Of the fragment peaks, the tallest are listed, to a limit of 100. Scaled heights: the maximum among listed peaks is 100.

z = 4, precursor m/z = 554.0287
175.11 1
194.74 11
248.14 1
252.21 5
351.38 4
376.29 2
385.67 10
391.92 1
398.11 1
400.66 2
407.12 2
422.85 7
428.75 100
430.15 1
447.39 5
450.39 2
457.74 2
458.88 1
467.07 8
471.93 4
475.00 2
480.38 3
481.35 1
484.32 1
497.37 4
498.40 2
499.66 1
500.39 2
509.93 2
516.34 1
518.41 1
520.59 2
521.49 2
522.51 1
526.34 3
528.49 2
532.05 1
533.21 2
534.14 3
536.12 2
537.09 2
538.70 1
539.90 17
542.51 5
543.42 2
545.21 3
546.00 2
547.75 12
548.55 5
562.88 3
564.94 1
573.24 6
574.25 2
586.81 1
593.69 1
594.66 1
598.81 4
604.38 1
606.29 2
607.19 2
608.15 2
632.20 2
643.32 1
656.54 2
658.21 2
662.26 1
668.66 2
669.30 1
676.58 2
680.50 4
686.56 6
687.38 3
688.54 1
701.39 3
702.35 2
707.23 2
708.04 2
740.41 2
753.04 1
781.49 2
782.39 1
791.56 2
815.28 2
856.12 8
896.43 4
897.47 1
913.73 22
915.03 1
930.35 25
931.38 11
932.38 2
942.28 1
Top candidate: [+229.1629]-C[+125.0477]DLEDERVVPAEDGRR
Match confidence: near certain
Modified residues: a TMT 6/10/11-plex tag on the N-terminus and N-ethylmaleimide on C1
Formula: C88[13C]4H150N27[15N]O33S
Theoretical neutral mass: 2212.0745 Da
Mass error: +5.0 ppm
Explained intensity: 56%
Backbone bonds with an ion: 8 of 15
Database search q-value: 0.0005
Observed mass: 2212.086 Da
Order not fixed by the main ion series: C1-D2, L3-E4, R7-V8, V9-A11, G14-R16
Fragment ions: 194.74 is y3^2 | 385.67 is y10^3 | 428.75 is y11^3 | 450.39 is y8^2 | 467.07 is y12^3 | 545.21 is a2 | 547.75 is y14^3 | 573.24 is b2 | 574.25 is b2 M+1 | 632.20 is y5 | 791.56 is b11^2 | 815.28 is b4 | 856.12 is b12^2 | 913.73 is b13^2 | 930.35 is b5 | 931.38 is b5 M+1

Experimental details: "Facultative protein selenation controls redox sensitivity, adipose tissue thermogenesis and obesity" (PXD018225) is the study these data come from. The sample analysed here came from Mus musculus. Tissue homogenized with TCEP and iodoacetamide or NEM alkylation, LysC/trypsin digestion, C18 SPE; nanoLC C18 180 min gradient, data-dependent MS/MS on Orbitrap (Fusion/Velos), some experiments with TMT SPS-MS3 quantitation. The peptides result from digestion with trypsin. Instrument = LTQ Orbitrap Velos; fragmentation = CID. Expect fragment mass errors of up to 0.5 m/z.